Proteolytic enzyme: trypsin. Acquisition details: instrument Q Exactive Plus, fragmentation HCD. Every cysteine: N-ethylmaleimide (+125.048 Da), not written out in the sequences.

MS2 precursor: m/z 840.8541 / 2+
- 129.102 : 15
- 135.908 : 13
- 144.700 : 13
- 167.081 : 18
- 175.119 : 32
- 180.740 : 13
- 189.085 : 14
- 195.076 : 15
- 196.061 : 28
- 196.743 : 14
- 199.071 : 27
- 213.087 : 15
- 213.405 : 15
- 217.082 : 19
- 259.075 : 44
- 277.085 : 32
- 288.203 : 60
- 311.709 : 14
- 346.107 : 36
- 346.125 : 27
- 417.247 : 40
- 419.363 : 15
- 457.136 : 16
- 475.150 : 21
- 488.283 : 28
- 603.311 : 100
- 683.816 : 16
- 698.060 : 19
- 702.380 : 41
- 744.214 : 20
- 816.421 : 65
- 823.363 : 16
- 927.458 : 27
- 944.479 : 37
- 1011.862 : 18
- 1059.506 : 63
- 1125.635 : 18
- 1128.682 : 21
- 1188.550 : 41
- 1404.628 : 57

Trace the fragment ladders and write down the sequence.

The precursor ion at m/z 840.8541 carries charge 2+, so its neutral mass is 1679.694 Da.

We read the y series from the C-terminus, starting from water plus a proton (19.018):
y1 175.119: +156.101 = R
y2 288.203: +113.084 = L/I
y3 417.247: +129.044 = E
y4 488.283: +71.036 = A
y5 603.311: +115.028 = D
y6 702.380: +99.069 = V
y7 816.421: +114.041 = N
y8 944.479: +128.058 = Q
y9 1059.506: +115.027 = D
y10 1188.550: +129.044 = E
y12 1404.628: +216.078 = possibly D + T, or E + S
Taking the last y ion from MH+ leaves 276.07 = possibly E + M(+15.99)

Putting the steps together: [gap 276.07][gap 216.078]EDQNVDAELR. This is not a full sequence. Leu and Ile weigh the same, so both are written L.

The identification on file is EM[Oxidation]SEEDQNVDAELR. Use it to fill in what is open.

EM[Oxidation] accounts for the 276.07 gap (calc. 276.078).
SE accounts for the 216.078 gap (calc. 216.075).
The whole peptide comes to 1679.694 Da, against 1679.694 measured.

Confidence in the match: 99%
Marked peaks: 175.12 y_1; 189.09 SE-CO internal; 199.07 SE-H2O internal; 213.09 b_2-CH4SO; 217.08 SE internal; 259.08 b_2-H2O; 277.09 b_2; 288.20 y_2; 346.11 b_3-H2O; 346.13 SEE internal; 417.25 y_3; 475.15 b_4-H2O; 488.28 y_4; 603.31 y_5; 702.38 y_6; 816.42 y_7; 927.46 y_8-NH3; 944.48 y_8; 1059.51 y_9; 1188.55 y_10; 1404.63 y_12